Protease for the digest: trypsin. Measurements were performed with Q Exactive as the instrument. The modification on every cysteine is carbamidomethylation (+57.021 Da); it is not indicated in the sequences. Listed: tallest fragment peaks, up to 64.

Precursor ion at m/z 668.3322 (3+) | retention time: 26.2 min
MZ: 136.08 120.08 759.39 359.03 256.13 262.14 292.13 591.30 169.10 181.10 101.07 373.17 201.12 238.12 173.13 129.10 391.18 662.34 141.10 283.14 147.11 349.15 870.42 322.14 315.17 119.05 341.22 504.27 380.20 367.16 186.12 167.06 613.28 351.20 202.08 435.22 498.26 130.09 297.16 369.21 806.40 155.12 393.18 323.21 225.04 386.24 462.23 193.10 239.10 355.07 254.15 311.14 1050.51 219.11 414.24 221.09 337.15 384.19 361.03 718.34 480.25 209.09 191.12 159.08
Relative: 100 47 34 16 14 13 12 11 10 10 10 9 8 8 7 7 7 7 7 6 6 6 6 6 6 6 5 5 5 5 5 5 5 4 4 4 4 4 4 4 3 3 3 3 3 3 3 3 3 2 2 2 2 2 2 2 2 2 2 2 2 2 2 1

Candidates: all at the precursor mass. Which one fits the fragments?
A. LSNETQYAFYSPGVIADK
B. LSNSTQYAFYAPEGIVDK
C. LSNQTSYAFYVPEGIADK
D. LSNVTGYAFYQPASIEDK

D: LSNVTGYAFYQPASIEDK. How many b and y ions does each candidate match? 4 for A, 4 for B, 4 for C and 13 for D.

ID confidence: high
Peak identities:
- immonium Y, 136.08
- immonium F, 120.08
- y7, 759.39
- int(PAS), 256.13
- y2, 262.14
- int(YQ), 292.13
- y5, 591.30
- int(PA), 169.10
- immonium Q, 101.07
- y3-H2O, 373.17
- b2, 201.12
- int(PAS-H2O), 238.12
- a2, 173.13
- y1-H2O, 129.10
- y3, 391.18
- y6, 662.34
- int(PA-CO), 141.10
- int(FY-CO), 283.14
- y1, 147.11
- y8-NH3, 870.42
- int(TGY), 322.14
- b3, 315.17
- y4, 504.27
- y7^2+, 380.20
- int(PASIED), 613.28
- int(SN), 202.08
- y8-H2O^2+, 435.22
- b5-NH3, 498.26
- y1-NH3, 130.09
- b3-H2O, 297.16
- int(PASI), 369.21
- b8, 806.40
- int(TGYA), 393.18
- a4, 386.24
- int(GY-CO), 193.10
- int(FY), 311.14
- y9, 1050.51
- int(AF), 219.11
- b4, 414.24
- int(GY), 221.09
- int(QPAS), 384.19
- b7-NH3, 718.34
- int(AF-CO), 191.12
- int(TG), 159.08